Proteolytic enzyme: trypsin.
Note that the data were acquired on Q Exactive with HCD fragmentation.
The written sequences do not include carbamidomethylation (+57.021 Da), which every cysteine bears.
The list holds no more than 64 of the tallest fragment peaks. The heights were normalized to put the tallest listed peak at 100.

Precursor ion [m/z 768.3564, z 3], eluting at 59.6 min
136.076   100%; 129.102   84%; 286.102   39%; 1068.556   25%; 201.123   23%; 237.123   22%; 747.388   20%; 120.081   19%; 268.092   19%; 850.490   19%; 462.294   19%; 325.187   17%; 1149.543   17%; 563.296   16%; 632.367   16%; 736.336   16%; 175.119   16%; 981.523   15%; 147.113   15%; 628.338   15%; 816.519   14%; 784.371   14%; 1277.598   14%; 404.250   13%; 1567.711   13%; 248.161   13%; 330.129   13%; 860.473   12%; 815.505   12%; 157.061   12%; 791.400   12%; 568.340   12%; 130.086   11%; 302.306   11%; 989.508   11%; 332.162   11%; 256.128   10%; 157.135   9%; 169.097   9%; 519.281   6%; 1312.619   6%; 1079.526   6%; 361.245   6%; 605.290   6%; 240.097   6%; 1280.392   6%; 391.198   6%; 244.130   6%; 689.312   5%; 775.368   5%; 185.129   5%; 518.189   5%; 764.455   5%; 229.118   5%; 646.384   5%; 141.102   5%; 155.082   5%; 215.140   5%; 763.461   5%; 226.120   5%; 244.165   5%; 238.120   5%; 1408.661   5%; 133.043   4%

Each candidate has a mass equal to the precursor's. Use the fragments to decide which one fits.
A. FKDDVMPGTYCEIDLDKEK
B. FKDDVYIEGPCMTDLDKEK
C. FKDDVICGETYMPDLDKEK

Candidate A. A count of matched b and y ions gives 14 for A, 7 for B and 7 for C.

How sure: near certain
Fragment assignments: 120.081: immonium F; 129.102: y1-H2O; 130.086: y1-NH3; 133.043: immonium C(cam); 136.076: immonium Y; 147.113: y1; 238.120: internal PGT-H2O; 256.128: internal PGT; 330.129: internal DDV; 391.198: b3; 404.250: y3; 518.189: internal CEID; 519.281: y4; 605.290: b5; 632.367: y5; 736.336: b6; 747.388: y6; 775.368: y13-H2O++; 784.371: y13++; 860.473: y7; 989.508: y8; 1149.543: y9; 1312.619: y10; 1567.711: y13
Likely co-fragmented peptide: DSTYSMSSTLTLTK (2+, m/z 767.87): 248.161: y2; 361.245: y3; 462.294: y4; 763.461: y7; 850.490: y8; 981.523: y9; 1068.556: y10